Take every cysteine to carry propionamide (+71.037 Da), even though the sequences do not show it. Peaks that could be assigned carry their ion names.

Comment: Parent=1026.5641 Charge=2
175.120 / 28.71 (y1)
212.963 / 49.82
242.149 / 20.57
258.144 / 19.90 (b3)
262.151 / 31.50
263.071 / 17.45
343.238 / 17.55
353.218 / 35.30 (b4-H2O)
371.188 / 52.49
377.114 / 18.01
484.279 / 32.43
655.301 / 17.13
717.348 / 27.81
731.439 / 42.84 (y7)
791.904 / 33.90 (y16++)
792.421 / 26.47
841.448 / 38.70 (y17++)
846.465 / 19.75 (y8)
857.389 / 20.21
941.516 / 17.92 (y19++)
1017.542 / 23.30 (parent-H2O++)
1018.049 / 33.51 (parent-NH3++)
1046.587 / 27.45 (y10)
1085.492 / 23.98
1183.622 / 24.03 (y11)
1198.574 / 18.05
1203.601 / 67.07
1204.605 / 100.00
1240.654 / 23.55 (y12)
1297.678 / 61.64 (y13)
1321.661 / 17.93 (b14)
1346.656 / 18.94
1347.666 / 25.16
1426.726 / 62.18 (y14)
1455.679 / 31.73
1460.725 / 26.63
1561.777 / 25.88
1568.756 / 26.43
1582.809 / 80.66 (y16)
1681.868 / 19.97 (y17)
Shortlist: {"VASLVGVEGGHSIDSSLGVLR": "highly likely"}
PTMs: none
Chemical formula: C88H150N26O30
Monoisotopic mass: 2051.1011 Da
Mass error: +6.1 ppm
Source protein: Dipeptidase 1 (DPEP1, Q3SZM7)
Position in protein: 134-154
Neutral mass: 2051.114 Da
Probably co-isolated: IQEIIEQLDITTSEYEK, charge 2, m/z 1026.52; its peaks: b2 242.149, b3 371.188, y7 857.389, y9 1085.492, y10 1198.574, y12 1455.679, y13 1568.756

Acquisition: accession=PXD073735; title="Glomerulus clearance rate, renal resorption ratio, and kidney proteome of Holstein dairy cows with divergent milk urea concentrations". Biological source: Bos taurus. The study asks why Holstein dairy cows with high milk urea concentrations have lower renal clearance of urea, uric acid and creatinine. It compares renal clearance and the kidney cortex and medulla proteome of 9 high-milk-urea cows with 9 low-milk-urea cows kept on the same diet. The digest was prepared with trypsin. MS used: Q Exactive HF.